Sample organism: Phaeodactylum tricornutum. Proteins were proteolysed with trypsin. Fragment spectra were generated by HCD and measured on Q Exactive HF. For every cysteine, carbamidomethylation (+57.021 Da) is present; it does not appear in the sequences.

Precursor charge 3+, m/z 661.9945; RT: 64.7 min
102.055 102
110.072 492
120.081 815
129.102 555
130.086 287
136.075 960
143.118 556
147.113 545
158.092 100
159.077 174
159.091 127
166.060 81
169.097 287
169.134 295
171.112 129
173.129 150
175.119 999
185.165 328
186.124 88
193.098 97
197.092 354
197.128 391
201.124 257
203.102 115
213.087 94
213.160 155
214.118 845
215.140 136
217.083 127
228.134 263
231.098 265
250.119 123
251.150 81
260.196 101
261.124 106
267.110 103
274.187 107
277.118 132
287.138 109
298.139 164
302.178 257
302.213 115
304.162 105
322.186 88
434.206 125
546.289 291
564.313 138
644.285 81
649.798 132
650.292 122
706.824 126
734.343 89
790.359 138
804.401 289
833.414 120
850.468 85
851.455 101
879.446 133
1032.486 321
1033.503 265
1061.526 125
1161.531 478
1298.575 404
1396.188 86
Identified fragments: 175.12 = y1 +R, 304.16 = y2 +E, 546.29 = y4 +EI, 790.36 = y6 +ED, 1032.49 = y8 +EI, 1161.53 = y9 +E, 649.80 = y10^2+ +H, 804.40 = y13^2+ +PVI, 214.12 = b2 +VN, 158.09 = y1-17, 287.14 = y2-17, 644.29 = y5-17, 197.09 = b2-17, 186.12 = a2, 169.13 = PV-28 internal, 185.17 = VI-28 internal, 197.13 = PV internal, 213.16 = VI internal, 251.15 = IH internal, 261.12 = YP internal, 267.11 = HE internal, 102.06 = E immonium, 110.07 = H immonium, 136.08 = Y immonium
Assignment: VNYPVIHEEIEDEIER, confident, 99%
Modified residues: none | Molecular formula: C87H134N22O31 | Calculated monoisotopic mass: 1982.9585 Da | Bond coverage: 9 of 15 | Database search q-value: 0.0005 | Source protein: Uncharacterized protein (PHATRDRAFT_49053, B7G9C2) | Taxon: Phaeodactylum tricornutum